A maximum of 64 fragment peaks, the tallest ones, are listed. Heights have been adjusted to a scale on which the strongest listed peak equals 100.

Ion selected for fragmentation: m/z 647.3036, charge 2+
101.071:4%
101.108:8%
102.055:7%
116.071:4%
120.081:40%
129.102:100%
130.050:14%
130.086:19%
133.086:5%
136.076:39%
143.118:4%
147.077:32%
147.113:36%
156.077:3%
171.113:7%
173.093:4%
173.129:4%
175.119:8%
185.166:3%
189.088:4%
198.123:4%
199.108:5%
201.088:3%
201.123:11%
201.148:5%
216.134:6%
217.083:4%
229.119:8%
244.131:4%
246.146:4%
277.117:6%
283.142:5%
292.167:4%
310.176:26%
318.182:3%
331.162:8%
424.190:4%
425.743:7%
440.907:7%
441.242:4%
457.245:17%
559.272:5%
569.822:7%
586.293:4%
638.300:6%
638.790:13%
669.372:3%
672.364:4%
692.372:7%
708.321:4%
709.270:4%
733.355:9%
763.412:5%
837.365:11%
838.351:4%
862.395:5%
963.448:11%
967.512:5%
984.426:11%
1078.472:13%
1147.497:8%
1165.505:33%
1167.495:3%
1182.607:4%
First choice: KSDTEFEFYK (confidence 99%)
Monoisotopic mass: 1292.5925 Da | Matched intensity: 70% | Bond coverage: 9 of 9 | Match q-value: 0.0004 | Precursor neutral mass: 1292.593 Da
Marked peaks: 101.108 a1, 102.055 imm. E, 120.081 imm. F, 129.102 y1-H2O, 130.086 y1-NH3, 136.076 imm. Y, 147.113 y1, 189.088 DT-CO internal, 198.123 b2-H2O, 199.108 b2-NH3, 216.134 b2, 217.083 DT internal, 277.117 EF internal, 292.167 y2-H2O, 310.176 y2, 331.162 b3, 424.190 FEF internal, 457.245 y3, 586.293 y4, 638.300 precursor-H2O++, 638.790 precursor-NH3++, 708.321 b6, 733.355 y5, 837.365 b7, 862.395 y6, 963.448 y7, 984.426 b8, 1078.472 y8, 1147.497 b9, 1165.505 y9

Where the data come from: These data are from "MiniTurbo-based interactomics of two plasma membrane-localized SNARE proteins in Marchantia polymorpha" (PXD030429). In terms of species, the sample is from Marchantia polymorpha. enzyme=trypsin. Tandem mass spectra were obtained on Q Exactive by means of HCD fragmentation.